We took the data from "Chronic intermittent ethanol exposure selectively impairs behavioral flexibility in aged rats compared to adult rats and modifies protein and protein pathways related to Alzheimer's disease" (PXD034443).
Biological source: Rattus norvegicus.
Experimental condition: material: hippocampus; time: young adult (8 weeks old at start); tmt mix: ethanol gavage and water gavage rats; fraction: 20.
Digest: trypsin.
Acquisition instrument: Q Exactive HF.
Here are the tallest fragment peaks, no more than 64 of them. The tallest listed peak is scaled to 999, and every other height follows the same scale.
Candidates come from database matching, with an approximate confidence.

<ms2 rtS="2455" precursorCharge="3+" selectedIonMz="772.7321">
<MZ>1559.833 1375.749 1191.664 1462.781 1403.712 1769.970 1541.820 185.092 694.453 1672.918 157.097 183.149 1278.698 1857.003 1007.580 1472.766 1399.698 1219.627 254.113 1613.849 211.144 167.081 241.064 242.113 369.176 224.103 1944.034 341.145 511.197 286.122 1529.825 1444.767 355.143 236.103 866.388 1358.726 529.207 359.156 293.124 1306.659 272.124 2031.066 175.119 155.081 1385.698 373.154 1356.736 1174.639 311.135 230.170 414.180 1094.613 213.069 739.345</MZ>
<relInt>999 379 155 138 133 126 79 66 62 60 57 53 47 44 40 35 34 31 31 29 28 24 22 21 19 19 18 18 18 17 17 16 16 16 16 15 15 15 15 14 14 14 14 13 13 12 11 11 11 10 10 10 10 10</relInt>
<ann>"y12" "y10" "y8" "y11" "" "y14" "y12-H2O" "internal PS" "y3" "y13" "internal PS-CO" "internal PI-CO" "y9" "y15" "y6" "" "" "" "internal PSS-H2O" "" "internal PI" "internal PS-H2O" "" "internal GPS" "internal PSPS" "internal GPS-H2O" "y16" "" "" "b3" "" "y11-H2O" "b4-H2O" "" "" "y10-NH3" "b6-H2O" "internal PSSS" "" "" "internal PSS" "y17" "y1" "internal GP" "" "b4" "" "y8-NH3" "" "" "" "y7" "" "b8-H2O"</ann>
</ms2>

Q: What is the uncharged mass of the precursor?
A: Taking the proton mass 1.00728 off the m/z and then multiplying by 3 gives 2315.174 Da.

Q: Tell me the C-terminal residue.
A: Residue: arginine (R).

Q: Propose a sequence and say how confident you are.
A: MGPSSSPIPSPSPSPTDSK(tmtpro)R (confidence 99%)

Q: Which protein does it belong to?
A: Protein kinase C gamma type (Prkcg, P63319), residues 317 to 336.